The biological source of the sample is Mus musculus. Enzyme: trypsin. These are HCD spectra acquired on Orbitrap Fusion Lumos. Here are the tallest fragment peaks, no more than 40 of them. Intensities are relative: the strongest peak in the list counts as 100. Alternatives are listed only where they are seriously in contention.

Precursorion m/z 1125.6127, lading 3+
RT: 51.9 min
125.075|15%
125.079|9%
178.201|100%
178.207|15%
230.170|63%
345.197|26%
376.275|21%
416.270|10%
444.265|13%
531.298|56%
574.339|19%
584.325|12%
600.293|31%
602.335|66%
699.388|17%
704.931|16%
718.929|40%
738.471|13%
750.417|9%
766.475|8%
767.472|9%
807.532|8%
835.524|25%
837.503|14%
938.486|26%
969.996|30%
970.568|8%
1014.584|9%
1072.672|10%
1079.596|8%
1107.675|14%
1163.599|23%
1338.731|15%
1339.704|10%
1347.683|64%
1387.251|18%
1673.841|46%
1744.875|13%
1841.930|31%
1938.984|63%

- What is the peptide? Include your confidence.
  (tmt)-DVSAPPPVSK(tmt)PPAPTQPSPQPQIPC(cam)PAR [0.99]

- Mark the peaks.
  602.335 = b(4), 1347.683 = y(12), 1938.984 = y(18), 230.170 = whole tag, 531.298 = b(3), 1673.841 = y(15), 718.929 = b(10)²⁺, 1841.930 = y(17), 600.293 = y(5), 969.996 = y(18)²⁺, 345.197 = b(1), 938.486 = y(8), 835.524 = PPPVSK(tmt) internal, 1163.599 = y(10), 574.339 = a(4), 1387.251 = y(24)²⁺, 699.388 = b(5), 1338.731 = y(23)²⁺, 1744.875 = y(16), 444.265 = b(2), 738.471 = PPVSK(tmt) internal, 584.325 = b(4)-H2O, 416.270 = a(2), 1014.584 = b(16)²⁺, 1079.596 = b(9)

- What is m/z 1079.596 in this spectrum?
  That's b(9) at m/z 1079.596, in other words the first 9 residues (DVSAPPPVS), charge 1+.

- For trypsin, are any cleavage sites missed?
  No site was missed.

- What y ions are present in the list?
  y5, y8, y10, y12, y15, y16, y17, y18, y23 and y24.

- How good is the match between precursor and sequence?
  The theoretical value, m/z 1125.6147, yields a relative error of -1.8 ppm.